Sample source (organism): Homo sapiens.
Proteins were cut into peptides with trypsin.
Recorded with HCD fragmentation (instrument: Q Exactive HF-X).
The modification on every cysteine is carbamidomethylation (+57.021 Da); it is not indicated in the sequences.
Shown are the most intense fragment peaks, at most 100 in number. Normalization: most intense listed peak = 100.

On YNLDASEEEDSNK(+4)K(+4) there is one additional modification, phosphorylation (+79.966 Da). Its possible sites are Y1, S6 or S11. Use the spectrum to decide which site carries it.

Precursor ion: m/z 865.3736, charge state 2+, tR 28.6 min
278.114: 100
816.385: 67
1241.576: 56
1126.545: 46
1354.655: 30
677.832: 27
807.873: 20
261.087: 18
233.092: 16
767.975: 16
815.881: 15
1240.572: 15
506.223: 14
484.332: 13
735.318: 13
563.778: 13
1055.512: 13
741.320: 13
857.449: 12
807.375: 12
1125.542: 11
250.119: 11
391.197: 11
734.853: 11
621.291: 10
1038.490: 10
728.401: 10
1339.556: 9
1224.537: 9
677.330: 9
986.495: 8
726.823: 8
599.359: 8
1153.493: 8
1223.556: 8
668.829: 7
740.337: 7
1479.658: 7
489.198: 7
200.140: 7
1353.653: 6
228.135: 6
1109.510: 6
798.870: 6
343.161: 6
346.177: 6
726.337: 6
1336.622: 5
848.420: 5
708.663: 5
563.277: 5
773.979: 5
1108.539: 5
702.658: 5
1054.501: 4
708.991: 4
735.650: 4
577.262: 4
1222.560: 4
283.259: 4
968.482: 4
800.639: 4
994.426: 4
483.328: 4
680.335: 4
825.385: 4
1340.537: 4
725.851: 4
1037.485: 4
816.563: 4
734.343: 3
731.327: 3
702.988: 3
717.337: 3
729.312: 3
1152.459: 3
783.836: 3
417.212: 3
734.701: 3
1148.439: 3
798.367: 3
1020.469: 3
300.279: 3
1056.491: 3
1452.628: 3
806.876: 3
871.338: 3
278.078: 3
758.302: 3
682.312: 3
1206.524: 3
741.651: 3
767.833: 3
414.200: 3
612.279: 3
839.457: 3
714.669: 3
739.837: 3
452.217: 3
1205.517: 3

Take b2 at 278.114, b3 at 391.197 and b4 at 506.223: this evidence fits S6 and not Y1. y4 at 484.332, y6 at 728.401 and y7 at 857.449 will fit S6 but will not fit S11. Site = S6; peptide = YNLDAS(ph)EEEDSNK(+4)K(+4).

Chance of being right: 99%
Assigned peaks:
* 200.14 = int. NL-CO
* 228.14 = int. NL
* 250.12 = a2
* 261.09 = b2-NH3
* 278.11 = b2
* 283.26 = y2
* 343.16 = int. NLD
* 391.20 = b3
* 414.20 = int. NLDA
* 484.33 = y4
* 489.20 = b4-NH3
* 506.22 = b4
* 563.78 = y10-H3PO4²⁺
* 577.26 = b5
* 599.36 = y5
* 621.29 = y11-H3PO4²⁺
* 677.83 = y12-H3PO4²⁺
* 726.82 = y12²⁺
* 728.40 = y6
* 734.85 = y13-H3PO4²⁺
* 741.32 = b13-H3PO4²⁺
* 783.84 = y13²⁺
* 816.39 = parent-H3PO4²⁺
* 857.45 = y7
* 968.48 = y8-H2O
* 986.50 = y8
* 1055.51 = y9-H3PO4
* 1126.55 = y10-H3PO4
* 1148.44 = b10-H3PO4
* 1153.49 = y9
* 1206.52 = y10-H2O
* 1224.54 = y10
* 1241.58 = y11-H3PO4
* 1339.56 = y11
* 1354.66 = y12-H3PO4
* 1452.63 = y12